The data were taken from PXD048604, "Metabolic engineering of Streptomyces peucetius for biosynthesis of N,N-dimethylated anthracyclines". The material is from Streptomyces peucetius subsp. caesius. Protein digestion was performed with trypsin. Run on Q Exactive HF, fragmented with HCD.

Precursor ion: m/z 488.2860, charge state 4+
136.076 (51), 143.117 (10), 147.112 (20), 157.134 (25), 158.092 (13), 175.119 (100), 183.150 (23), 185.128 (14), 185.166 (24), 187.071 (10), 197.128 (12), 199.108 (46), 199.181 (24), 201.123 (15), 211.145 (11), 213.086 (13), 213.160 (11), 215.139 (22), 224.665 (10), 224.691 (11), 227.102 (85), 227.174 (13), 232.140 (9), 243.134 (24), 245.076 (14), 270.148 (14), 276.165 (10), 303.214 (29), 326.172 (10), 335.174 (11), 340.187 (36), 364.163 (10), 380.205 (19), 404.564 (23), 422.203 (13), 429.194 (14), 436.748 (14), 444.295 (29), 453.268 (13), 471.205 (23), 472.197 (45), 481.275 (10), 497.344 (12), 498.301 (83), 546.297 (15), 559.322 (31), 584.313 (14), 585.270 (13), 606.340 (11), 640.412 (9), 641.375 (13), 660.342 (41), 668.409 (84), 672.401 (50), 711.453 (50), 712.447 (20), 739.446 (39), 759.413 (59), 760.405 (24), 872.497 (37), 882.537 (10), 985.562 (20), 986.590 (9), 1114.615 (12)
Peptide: RLLDLGAPEIIVNNEKR
Assignment confidence: 99%
Competing matches: none in contention
Calculated mass: 1949.1058 Da | Precursor mass error: +4.7 ppm | Explained intensity: 45% | Source protein: DNA-directed RNA polymerase subunit beta' (rpoC, A0ABY6I9X6) | Location: 356-372 | Order taken from the database: R1-D4, L5-G6, N14-E15
Ions assigned: 175.119 y1, 668.409 b6, 498.301 b4, 759.413 y6, 711.453 a7, 660.342 y5, 739.446 b7, 872.497 y7, 340.187 int. PEI, 303.214 y2, 404.564 y10 3+, 985.562 y8, 380.205 y6 2+, 546.297 y4, 436.748 y7 2+, 453.268 int. PEII, 158.092 y1-NH3, 1114.615 y9, 606.340 y10 2+, 481.275 b4-NH3, 640.412 a6